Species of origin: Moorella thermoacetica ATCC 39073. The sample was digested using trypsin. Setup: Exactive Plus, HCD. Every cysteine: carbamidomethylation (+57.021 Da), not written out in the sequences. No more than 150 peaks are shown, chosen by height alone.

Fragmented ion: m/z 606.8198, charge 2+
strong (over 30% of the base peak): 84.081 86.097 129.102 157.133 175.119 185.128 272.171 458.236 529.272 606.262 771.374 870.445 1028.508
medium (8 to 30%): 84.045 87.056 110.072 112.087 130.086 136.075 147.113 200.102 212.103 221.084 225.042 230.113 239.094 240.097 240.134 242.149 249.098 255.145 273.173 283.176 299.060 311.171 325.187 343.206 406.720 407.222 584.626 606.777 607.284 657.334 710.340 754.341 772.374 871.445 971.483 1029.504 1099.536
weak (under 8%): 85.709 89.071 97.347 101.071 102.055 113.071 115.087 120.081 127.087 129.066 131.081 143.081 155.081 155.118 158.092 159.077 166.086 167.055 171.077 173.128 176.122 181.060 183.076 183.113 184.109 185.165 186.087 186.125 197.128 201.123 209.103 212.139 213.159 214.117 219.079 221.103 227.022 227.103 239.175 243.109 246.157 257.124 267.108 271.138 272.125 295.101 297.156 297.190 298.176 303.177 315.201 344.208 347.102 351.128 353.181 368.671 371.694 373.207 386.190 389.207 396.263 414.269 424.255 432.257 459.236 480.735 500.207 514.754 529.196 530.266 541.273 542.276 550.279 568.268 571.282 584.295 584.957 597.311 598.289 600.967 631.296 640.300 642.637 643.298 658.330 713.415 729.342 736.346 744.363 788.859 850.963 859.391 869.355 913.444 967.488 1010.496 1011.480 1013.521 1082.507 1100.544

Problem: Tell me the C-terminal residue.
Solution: Arginine [R].

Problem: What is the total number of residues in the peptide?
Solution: 12 residues.

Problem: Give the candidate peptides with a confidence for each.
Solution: LAGTVNQAGEPR
How sure: very high, 99%

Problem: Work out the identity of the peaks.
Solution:
ion	m/z
y2	272.171
y7	771.374
immonium L/I	86.097
a2	157.133
y5	529.272
y10	1028.508
y1	175.119
b2	185.128
y8	870.445
y4	458.236
y6	657.334
y7 isotope	772.374
AGT-H2O internal	212.103
b4-H2O	325.187
y8 isotope	871.445
b3	242.149
y2-NH3	255.145
y9	971.483
y10 isotope	1029.504
y11	1099.536
QA internal	200.102
immonium E-H2O	84.045
y7-NH3	754.341
immonium R-NH3	112.087
AGT internal	230.113
immonium N	87.056
y2 isotope	273.173
y1-NH3	158.092
TV internal	201.123
immonium Q	101.071
y4 isotope	459.236
y11 isotope	1100.544
immonium E	102.055
AG internal	129.066
GT internal	159.077
NQ internal	243.109
TV-H2O internal	183.113
b5-H2O	424.255
VN internal	214.117
y10-H2O	1010.496
y11-H2O++	541.273
y6-NH3	640.300
y10-NH3	1011.480
y11++	550.279
TV-CO internal	173.128
VN-CO internal	186.125
y7++	386.190
y10++	514.754
GT-CO internal	131.081
QAG internal	257.124
EP internal	227.103
y1 isotope	176.122

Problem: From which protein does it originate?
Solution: D-3-phosphoglycerate dehydrogenase (Moth_0020, Q2RMH9), residues 425 to 436; it is shared, with other genes numbering 1.